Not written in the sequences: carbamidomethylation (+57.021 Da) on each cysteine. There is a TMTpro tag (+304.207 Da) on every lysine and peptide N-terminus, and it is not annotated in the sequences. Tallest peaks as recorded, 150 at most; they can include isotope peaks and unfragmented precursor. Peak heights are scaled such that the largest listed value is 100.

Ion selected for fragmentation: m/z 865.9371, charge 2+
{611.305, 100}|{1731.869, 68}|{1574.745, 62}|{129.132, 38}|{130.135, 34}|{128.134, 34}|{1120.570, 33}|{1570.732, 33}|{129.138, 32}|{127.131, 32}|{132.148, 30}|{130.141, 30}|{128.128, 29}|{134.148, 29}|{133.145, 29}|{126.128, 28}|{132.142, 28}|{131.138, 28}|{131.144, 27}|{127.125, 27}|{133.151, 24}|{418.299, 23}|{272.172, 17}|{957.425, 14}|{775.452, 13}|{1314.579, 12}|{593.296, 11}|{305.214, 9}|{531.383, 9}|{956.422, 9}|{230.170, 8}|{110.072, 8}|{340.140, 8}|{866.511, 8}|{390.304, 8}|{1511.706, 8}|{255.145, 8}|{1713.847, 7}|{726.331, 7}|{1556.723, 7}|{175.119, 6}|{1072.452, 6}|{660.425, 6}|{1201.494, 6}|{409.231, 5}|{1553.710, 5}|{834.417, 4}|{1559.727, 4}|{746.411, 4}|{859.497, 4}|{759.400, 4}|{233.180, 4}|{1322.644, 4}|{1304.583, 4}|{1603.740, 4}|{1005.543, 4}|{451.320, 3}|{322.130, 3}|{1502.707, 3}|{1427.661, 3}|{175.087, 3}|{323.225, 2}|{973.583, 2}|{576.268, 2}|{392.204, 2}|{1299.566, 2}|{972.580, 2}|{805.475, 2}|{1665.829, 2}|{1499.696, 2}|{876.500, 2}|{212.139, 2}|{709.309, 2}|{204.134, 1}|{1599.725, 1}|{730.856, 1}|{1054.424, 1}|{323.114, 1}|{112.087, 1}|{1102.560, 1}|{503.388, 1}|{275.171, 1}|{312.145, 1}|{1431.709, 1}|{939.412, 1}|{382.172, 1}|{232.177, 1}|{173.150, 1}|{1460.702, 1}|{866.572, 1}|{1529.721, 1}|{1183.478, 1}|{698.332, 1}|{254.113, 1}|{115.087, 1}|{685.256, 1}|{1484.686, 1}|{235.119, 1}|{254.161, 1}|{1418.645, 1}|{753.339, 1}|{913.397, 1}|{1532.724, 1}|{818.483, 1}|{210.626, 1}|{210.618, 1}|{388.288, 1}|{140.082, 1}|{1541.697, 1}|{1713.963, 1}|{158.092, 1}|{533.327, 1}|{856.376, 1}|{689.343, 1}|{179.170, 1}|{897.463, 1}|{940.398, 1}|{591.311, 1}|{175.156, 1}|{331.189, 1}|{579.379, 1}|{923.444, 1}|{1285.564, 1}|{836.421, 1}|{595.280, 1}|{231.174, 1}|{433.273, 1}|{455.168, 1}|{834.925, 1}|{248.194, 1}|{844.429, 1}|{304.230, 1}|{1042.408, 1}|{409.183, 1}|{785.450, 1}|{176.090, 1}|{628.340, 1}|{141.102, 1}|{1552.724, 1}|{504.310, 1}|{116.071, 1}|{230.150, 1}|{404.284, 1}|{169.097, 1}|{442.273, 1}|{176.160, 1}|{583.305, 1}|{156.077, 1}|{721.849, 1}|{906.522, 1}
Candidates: {"LIEDTEDW[Oxidation]HPR": "strong, 90%"}
Error: +0.0 ppm
Bonds covered: 10 of 10
Protein: PDZ and LIM domain protein 5 isoform X1 (PDLIM5, A0A9F5IT30)
Residues: 267-277
Taxon: Python bivittatus
Precursor neutral mass: 1729.860 Da
Order not shown by the fragments: none
Matched peaks:
175.119,y1
272.172,y2
409.231,y3
611.305,y4
726.331,y5
956.422,y7
418.299,b1
531.383,b2
660.425,b3
775.452,b4
876.500,b5
1005.543,b6
1120.570,b7
1322.644,b8
158.092,y1-NH3
254.161,y2-H2O
255.145,y2-NH3
392.204,y3-NH3
593.296,y4-H2O
709.309,y5-NH3
1054.424,y8-NH3
1102.560,b7-H2O
390.304,a1
503.388,a2
235.119,HP internal
312.145,W[Oxidation]H-CO internal
340.140,W[Oxidation]H internal
455.168,DW[Oxidation]H internal
110.072,Imm-H
112.087,Imm-R-NH3
305.214,cleaved tag
126.128,reporter
127.125,reporter
127.131,reporter
128.128,reporter
128.134,reporter
129.132,reporter
129.138,reporter
130.135,reporter
130.141,reporter
131.138,reporter
131.144,reporter
132.142,reporter
132.148,reporter
133.145,reporter
133.151,reporter
134.148,reporter

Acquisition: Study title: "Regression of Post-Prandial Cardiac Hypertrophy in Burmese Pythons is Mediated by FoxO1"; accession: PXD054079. The sample derives from Python bivittatus. Digested with trypsin. Instrument used: Q Exactive HF-X. These are deconvoluted peaks, so an ion of higher charge, the precursor included, can appear at its 1+ m/z.